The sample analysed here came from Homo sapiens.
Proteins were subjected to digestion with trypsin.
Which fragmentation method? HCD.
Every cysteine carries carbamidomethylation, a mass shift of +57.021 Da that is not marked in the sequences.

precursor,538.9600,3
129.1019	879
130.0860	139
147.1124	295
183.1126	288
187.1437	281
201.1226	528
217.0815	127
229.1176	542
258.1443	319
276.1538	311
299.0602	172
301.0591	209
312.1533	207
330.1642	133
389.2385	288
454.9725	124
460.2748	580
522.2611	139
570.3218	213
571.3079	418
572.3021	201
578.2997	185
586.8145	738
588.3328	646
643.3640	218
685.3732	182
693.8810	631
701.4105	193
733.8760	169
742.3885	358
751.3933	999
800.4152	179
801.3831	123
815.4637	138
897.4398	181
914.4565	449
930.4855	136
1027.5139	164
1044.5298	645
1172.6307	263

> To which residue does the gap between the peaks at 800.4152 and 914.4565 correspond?
The gap is 114.0413, which matches asparagine (N), residue mass 114.0429.

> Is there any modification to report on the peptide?
No, nothing to report.

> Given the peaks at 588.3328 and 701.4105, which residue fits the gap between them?
Gap of 113.0777 observed, consistent with residue mass 113.0841 for leucine or isoleucine (L/I).

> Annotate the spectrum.
y(1)-H2O 129.1019, y(1)-NH3 130.0860, y(1) 147.1124, a(2) 201.1226, DT internal 217.0815, b(2) 229.1176, y(2)-H2O 258.1443, y(2) 276.1538, b(3)-H2O 312.1533, b(3) 330.1642, y(3) 389.2385, y(4) 460.2748, y(5)-H2O 570.3218, y(5)-NH3 571.3079, b(10)++ 578.2997, y(10)++ 586.8145, y(5) 588.3328, y(11)++ 643.3640, y(12)-NH3++ 685.3732, y(12)++ 693.8810, y(6) 701.4105, y(13)-H2O++ 742.3885, y(13)++ 751.3933, b(7) 800.4152, y(7) 815.4637, b(8) 914.4565, y(8) 930.4855, y(9) 1044.5298, y(10) 1172.6307

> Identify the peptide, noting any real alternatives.
IDTLKNDNIQALEK, probability 0.99

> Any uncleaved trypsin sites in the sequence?
1, on the C-terminal side of K5.

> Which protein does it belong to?
InaD-like protein (PATJ, Q8NI35), residues 502 to 515.

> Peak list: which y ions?
y1, y2, y3, y4, y5, y6, y7, y8, y9, y10, y11, y12 and y13.

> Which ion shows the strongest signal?
m/z 751.3933 is assigned as y(13)++, that is, the last 13 residues (DTLKNDNIQALEK), charge 2+.